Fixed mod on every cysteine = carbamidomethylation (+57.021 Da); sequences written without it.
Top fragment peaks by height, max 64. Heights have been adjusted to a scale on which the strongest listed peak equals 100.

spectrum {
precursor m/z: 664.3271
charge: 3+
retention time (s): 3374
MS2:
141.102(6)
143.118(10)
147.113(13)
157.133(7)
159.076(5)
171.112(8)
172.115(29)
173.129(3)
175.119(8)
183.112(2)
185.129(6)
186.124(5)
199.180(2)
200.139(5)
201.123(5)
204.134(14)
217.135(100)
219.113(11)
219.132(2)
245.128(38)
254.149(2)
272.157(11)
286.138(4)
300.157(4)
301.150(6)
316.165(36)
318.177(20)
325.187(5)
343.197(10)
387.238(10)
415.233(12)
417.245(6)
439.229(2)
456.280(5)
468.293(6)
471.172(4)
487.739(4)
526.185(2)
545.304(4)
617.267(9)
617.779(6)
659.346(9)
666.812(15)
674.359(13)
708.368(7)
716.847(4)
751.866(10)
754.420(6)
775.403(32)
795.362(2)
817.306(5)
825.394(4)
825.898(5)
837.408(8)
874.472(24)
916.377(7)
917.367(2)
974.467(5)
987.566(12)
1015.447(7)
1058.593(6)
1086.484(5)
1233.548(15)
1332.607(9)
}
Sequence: MIPFAVVGSDHEYQVNGK
Chance of being right: 0.99
Mods: none | Precursor mass error: -1.2 ppm | Explained intensity: 57% | Bonds covered: 13 of 17 | From protein: Septin-9 (SEPTIN9, Q9UHD8) | Organism: Homo sapiens | Observed mass: 1989.959 Da
Annotated peaks:
147.113	y1
204.134	y2
318.177	y3
417.245	y4
545.304	y5
708.368	y6
837.408	y7
974.467	y8
487.739	y8(2+)
1233.548	y11
1332.607	y12
666.812	y12(2+)
751.866	y14(2+)
825.394	y15(2+)
245.128	b2
186.124	y2-18
301.150	y3-17
217.135	a2
143.118	internal AV-28
171.112	internal AV
219.113	internal FA
316.165	internal PFA
343.197	internal VVGS
415.233	internal PFAV
825.898	y15(2+)+i

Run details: Species sampled: Homo sapiens. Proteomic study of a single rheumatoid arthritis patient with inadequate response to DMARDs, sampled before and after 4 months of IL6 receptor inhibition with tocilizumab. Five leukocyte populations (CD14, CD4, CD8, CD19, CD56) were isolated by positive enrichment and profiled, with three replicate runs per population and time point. Fragmentation = HCD.